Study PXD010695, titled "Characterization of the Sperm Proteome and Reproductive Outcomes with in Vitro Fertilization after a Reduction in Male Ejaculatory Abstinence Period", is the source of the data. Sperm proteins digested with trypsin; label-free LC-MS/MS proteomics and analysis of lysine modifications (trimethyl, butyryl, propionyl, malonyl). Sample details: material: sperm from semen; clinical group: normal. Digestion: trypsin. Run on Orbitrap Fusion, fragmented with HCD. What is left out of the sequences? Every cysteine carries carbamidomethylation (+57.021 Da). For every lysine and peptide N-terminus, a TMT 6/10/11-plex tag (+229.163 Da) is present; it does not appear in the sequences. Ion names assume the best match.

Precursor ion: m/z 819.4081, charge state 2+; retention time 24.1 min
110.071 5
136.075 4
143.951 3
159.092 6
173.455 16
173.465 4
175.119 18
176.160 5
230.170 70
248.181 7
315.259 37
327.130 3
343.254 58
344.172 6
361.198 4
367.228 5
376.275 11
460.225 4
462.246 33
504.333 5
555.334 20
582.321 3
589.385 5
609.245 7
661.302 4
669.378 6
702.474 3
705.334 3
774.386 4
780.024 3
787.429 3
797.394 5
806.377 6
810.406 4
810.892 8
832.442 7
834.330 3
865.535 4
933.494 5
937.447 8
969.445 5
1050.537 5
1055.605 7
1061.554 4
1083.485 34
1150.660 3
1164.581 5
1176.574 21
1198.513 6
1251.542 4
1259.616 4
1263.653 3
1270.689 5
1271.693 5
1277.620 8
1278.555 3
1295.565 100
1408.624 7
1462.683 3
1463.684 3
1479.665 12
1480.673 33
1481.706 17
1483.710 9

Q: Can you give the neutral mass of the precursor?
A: Multiplying (m/z − 1.00728) by 2 gives a neutral mass of 1636.802 Da.

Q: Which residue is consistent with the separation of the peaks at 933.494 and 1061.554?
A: The gap comes to 128.060. The residue that fits is glutamine (Q), residue mass 128.059.

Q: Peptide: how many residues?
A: Its length is 11 residues.

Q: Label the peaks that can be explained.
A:
| m/z | ion |
|---|---|
| 175.119 | y1 +R |
| 361.198 | y2 +W |
| 462.246 | y3 +T |
| 705.334 | y5 +QD |
| 806.377 | y6 +T |
| 969.445 | y7 +Y |
| 1083.485 | y8 +N |
| 1198.513 | y9 +D |
| 1295.565 | y10 +P |
| 343.254 | b1 +L |
| 555.334 | b3 +PD |
| 669.378 | b4 +N |
| 832.442 | b5 +Y |
| 933.494 | b6 +T |
| 1061.554 | b7 +Q |
| 1176.574 | b8 +D |
| 1277.620 | b9 +T |
| 344.172 | y2-NH3 |
| 1259.616 | b9-H2O |
| 315.259 | a1 |
| 810.406 | precursor-H2O^2+ |
| 810.892 | precursor-NH3^2+ |
| 327.130 | int. PDN |
| 136.075 | imm. Y |
| 159.092 | imm. W |
| 230.170 | whole tag |

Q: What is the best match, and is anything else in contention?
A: LPDNYTQDTWR
Assignment confidence: high
Not ruled out: none found

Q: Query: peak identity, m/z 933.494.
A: The ion b6 gives the peak at m/z 933.494; it corresponds to the first 6 residues (LPDNYT), charge 1+.

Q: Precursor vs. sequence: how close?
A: Calculation gives m/z 819.4097, hence an error of -1.9 ppm.